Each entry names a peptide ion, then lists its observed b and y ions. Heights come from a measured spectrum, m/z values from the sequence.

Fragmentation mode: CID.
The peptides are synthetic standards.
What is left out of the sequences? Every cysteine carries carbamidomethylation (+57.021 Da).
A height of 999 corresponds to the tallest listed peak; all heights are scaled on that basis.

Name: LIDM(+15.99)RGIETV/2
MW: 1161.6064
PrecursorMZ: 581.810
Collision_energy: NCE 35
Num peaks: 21
219.134 381 y2
227.175 158 b2
342.202 79 b3
348.177 131 y3
408.226 13 b7 2+
461.261 13 y4
468.726 66 y8 2+
472.747 184 b8 2+
489.238 26 b4
518.282 39 y5
523.271 999 b9 2+
525.268 53 y9 2+
645.339 79 b5
674.383 39 y6
702.360 39 b6
815.444 657 b7
821.419 92 y7
936.445 657 y8
944.487 894 b8
1045.535 79 b9
1049.530 13 y9

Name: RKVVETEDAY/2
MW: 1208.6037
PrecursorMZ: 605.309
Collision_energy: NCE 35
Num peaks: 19
182.081 50 y1
253.118 80 y2
285.203 30 b2
357.219 30 b6 2+
368.145 40 y3
384.272 100 b3
421.740 100 b7 2+
479.254 999 b8 2+
483.340 270 b4
497.188 250 y4
514.772 829 b9 2+
598.235 10 y5
612.383 220 b5
713.430 100 b6
727.278 50 y6
826.346 30 y7
842.473 260 b7
957.500 240 b8
1028.537 170 b9

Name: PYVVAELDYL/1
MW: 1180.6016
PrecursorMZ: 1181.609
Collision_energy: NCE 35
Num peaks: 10
360.192 30 b3
459.260 60 b4
530.297 80 b5
659.340 200 b6
723.356 30 y6
772.424 290 b7
822.424 60 y7
887.451 739 b8
921.493 50 y8
1050.514 999 b9

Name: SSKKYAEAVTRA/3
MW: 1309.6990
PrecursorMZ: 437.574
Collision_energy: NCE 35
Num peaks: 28
175.071 120 b2
216.134 10 b4 2+
223.640 80 y4 2+
246.156 70 y2
259.158 40 y5 2+
297.666 50 b5 2+
303.166 30 b3
323.680 40 y6 2+
333.184 120 b6 2+
347.204 829 y3
359.198 160 y7 2+
397.706 160 b7 2+
431.261 759 b4
433.224 30 b8 2+
446.272 779 y4
482.759 170 b9 2+
504.777 250 y9 2+
517.309 999 y5
533.282 30 b10 2+
568.825 470 y10 2+
594.325 90 b5
612.341 70 y11 2+
646.352 240 y6
665.362 120 b6
717.389 60 y7
794.404 70 b7
865.441 40 b8
880.452 30 y8

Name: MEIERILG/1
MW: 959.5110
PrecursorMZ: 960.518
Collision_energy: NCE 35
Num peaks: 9
374.174 80 b3
458.309 310 y4
503.217 50 b4
587.351 30 y5
659.318 529 b5
700.435 999 y6
772.402 150 b6
829.478 20 y7
885.486 310 b7

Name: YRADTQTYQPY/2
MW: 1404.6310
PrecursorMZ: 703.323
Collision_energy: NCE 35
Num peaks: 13
279.134 579 y2
407.193 50 y3
500.230 10 b8 2+
506.236 20 b4
564.259 60 b9 2+
570.256 10 y4
607.283 20 b5
612.786 60 b10 2+
671.304 30 y5
735.342 70 b6
836.390 60 b7
999.453 210 b8
1127.512 999 b9

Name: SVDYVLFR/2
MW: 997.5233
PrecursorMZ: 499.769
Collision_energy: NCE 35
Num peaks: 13
175.119 20 y1
187.108 200 b2
302.135 90 b3
322.187 210 y2
406.719 20 y6 2+
435.271 240 y3
465.198 100 b4
534.340 190 y4
564.266 100 b5
677.350 120 b6
697.403 140 y5
812.430 999 y6
824.419 30 b7

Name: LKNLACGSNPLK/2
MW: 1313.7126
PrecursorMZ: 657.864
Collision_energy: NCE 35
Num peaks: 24
242.186 180 b2
260.197 30 y2
356.229 150 b3
357.250 200 y3
423.711 10 y8 2+
469.313 150 b4
471.293 90 y4
528.269 30 b10 2+
537.274 20 y10 2+
540.350 200 b5
558.325 80 y5
584.811 30 b11 2+
601.322 400 y11 2+
615.346 310 y6
700.381 120 b6
757.403 40 b7
775.377 579 y7
844.435 50 b8
846.414 769 y8
958.477 210 b9
959.498 410 y9
1055.530 40 b10
1073.541 999 y10
1168.614 150 b11

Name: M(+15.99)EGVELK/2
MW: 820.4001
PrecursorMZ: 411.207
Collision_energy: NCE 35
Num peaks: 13
147.113 193 y1
244.658 36 y4 2+
260.197 987 y2
273.168 36 y5 2+
277.085 265 b2
334.107 132 b3
389.239 614 y3
433.175 132 b4
488.308 108 y4
545.329 999 y5
562.218 505 b5
674.372 205 y6
675.302 193 b6

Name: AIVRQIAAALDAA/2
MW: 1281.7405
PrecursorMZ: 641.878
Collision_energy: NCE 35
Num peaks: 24
276.119 40 y3
389.203 120 y4
412.261 30 b8 2+
440.298 40 b4
447.780 200 b9 2+
460.240 100 y5
500.283 10 y10 2+
504.322 280 b10 2+
531.277 100 y6
549.817 20 y11 2+
561.835 869 b11 2+
568.357 60 b5
597.354 999 b12 2+
602.314 90 y7
606.359 60 y12 2+
681.441 110 b6
715.398 10 y8
752.478 160 b7
823.515 260 b8
843.457 20 y9
894.552 460 b9
999.558 10 y10
1007.636 190 b10
1122.663 40 b11

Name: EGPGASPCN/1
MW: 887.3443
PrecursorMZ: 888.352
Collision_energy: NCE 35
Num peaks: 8
293.091 60 y2
390.144 999 y3
477.176 320 y4
499.215 140 b6
548.213 40 y5
702.288 649 y7
756.298 80 b8
759.309 10 y8

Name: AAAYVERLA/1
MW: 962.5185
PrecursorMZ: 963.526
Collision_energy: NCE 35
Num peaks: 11
359.240 170 y3
377.182 60 b4
476.250 50 b5
488.283 40 y4
587.351 40 y5
605.293 80 b6
750.414 80 y6
761.394 939 b7
821.452 100 y7
874.478 999 b8
892.489 430 y8

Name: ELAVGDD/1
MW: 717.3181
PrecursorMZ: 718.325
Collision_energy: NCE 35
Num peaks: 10
243.134 50 b2
249.072 110 y2
306.093 140 y3
314.171 210 b3
405.162 999 y4
413.239 509 b4
470.261 200 b5
476.199 659 y5
585.288 559 b6
589.283 40 y6